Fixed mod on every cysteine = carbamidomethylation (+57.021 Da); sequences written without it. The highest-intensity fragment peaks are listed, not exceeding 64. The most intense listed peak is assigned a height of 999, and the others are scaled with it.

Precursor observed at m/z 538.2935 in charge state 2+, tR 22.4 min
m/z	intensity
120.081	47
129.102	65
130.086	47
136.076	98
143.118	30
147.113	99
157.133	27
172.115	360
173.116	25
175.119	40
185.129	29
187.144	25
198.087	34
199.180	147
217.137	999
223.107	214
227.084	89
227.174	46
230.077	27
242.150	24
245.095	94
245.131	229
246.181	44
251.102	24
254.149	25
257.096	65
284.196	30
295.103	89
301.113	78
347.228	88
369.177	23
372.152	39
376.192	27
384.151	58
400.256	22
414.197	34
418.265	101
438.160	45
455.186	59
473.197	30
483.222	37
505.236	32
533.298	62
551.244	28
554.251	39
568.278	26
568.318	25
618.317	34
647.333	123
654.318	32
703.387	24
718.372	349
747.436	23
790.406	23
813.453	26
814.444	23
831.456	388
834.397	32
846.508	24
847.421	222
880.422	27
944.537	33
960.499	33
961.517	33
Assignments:
129.102 y1-H2O
130.086 y1-NH3
147.113 y1
157.133 internal IA-CO
185.129 internal IA
199.180 internal II-CO
217.137 a2
227.174 internal II
230.077 internal ND
245.131 b2
246.181 y2
301.113 internal AND
347.228 y3
372.152 internal ANDA
400.256 y4-H2O
414.197 internal IAND
418.265 y4
647.333 y6
718.372 y7
831.456 y8
944.537 y9
Matches:
1. MIIANDATVK, probability 99%
Modifications: none
Calculated mass: 1074.5743 Da
Error: -1.7 ppm
Share of listed intensity explained: 56%
Source protein: Methylcrotonoyl-CoA carboxylase beta chain, mitochondrial (MCCC2, Q9HCC0)
Protein's organism: Homo sapiens
Cleavage: one end was not made by the enzyme

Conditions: The specimen is from Homo sapiens. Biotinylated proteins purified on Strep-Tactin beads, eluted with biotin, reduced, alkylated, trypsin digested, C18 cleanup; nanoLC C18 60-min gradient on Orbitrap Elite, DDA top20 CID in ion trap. The sample: strain: Flp-In 293 T-REx; material: cells; genotype: BirA*-GR3KR SUMOylation-deficient glucocorticoid receptor (K277,293,703R), tetracycline-inducible; treatment: vehicle (ethanol); time: 6 h; extract: Strep-Tactin biotin pull-down. Peptides were generated by digestion with trypsin. Spectra were recorded on LTQ Orbitrap Elite using HCD fragmentation.